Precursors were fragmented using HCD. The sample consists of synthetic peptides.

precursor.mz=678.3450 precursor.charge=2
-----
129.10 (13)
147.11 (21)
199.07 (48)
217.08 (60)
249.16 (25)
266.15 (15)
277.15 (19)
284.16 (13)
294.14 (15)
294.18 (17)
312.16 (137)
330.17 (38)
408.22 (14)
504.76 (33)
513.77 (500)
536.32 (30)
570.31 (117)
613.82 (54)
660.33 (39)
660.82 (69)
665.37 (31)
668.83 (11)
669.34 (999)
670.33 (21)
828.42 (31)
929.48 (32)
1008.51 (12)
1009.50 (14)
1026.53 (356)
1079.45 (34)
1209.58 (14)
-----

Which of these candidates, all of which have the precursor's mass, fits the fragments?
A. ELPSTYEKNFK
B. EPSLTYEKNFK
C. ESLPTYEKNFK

C fits best. Number of matched b and y ions: 9 for A, 9 for B and 14 for C.

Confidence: near certain
Identified fragments:
147.11 y_1
294.18 y_2
408.22 y_3
536.32 y_4
665.37 y_5
828.42 y_6
929.48 y_7
1026.53 y_8
513.77 y_8²⁺
570.31 y_9²⁺
613.82 y_10²⁺
217.08 b_2
330.17 b_3
1209.58 b_10
129.10 y_1-H2O
277.15 y_2-NH3
1008.51 y_8-H2O
1009.50 y_8-NH3
504.76 y_8-H2O²⁺
199.07 b_2-H2O
312.16 b_3-H2O
669.34 precursor-H2O²⁺